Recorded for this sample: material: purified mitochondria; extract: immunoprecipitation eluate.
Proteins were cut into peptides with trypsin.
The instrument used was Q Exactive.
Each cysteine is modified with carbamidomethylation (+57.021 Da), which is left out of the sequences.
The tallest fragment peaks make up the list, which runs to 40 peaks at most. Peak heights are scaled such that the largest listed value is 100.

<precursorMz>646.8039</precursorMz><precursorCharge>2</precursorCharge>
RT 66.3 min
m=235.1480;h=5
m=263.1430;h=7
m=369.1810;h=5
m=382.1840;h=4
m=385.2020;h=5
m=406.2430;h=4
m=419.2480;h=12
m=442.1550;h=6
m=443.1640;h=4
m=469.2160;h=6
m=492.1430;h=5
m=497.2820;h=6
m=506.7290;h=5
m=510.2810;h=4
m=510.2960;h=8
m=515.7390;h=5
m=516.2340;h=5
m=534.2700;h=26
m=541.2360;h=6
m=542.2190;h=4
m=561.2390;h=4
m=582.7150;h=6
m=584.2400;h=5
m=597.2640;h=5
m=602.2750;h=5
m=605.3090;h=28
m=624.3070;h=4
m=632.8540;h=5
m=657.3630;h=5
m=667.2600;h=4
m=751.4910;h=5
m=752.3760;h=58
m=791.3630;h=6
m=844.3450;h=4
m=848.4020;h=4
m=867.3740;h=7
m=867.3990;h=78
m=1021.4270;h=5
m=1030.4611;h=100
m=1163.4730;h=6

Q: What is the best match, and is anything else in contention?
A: VYYDFADMLR
Certainty: very strong

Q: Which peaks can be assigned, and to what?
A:
235.1480,a2
263.1430,b2
419.2480,y3
506.7290,y8-H2O^2
515.7390,y8^2
534.2700,y4
541.2360,b4
597.2640,y9^2
605.3090,y5
752.3760,y6
867.3990,y7
1030.4611,y8

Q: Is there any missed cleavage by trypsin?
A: Zero missed sites.

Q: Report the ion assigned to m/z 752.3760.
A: m/z: 752.3760 | Ion: y6 | Description: the last 6 residues (FADMLR), charge 1+